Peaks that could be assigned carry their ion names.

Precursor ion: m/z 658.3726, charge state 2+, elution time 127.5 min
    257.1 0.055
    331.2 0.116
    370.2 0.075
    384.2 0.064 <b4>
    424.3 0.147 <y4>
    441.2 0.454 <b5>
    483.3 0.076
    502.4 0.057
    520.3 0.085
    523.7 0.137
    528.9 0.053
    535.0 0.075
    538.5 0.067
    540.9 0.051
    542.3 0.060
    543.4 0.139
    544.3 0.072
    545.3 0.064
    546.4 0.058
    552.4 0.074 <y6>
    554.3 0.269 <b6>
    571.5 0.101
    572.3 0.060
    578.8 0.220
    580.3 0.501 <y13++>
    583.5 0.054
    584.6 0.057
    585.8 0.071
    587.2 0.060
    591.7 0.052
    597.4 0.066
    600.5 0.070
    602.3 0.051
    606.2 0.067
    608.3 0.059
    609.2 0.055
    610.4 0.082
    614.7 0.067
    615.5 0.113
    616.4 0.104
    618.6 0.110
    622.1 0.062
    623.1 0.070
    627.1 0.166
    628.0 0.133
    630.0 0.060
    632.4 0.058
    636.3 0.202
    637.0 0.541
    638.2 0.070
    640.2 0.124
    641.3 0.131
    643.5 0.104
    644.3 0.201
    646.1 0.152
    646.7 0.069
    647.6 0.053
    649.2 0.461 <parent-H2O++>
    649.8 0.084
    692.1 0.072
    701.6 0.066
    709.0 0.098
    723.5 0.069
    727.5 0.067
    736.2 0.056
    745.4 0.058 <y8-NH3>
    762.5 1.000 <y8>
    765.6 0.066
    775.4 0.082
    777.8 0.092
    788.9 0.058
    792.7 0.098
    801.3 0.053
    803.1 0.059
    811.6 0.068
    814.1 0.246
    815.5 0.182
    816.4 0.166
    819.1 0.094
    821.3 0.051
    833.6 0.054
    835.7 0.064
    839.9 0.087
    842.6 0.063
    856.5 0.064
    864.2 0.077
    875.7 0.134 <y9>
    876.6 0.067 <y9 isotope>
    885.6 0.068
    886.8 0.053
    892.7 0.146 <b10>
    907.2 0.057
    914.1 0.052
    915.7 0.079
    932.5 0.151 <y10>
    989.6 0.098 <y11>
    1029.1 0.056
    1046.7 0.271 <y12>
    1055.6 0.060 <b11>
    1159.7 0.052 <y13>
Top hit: (+43.01)-IIGGGLPIGAYGGK (90%)
Modifications: carbamylation on the N-terminus
Elemental formula: C60H98N16O17
Share of listed intensity explained: 35%
Bond coverage: 9 of 13
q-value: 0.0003
Source protein: Glutamate-1-semialdehyde 2,1-aminomutase 2 (gsaB, P71084)
Measured neutral mass: 1314.731 Da

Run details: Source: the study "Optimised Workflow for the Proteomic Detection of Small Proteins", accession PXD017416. Taxonomy: Bacillus subtilis subsp. subtilis str. 168. Experimental condition: strain: 168 trp+; material: cells; extract: Lys-C digest; method: LTQ Orbitrap Elite, CID. Peptide fragmentation: CID. Expect fragment mass errors of up to 0.5 m/z.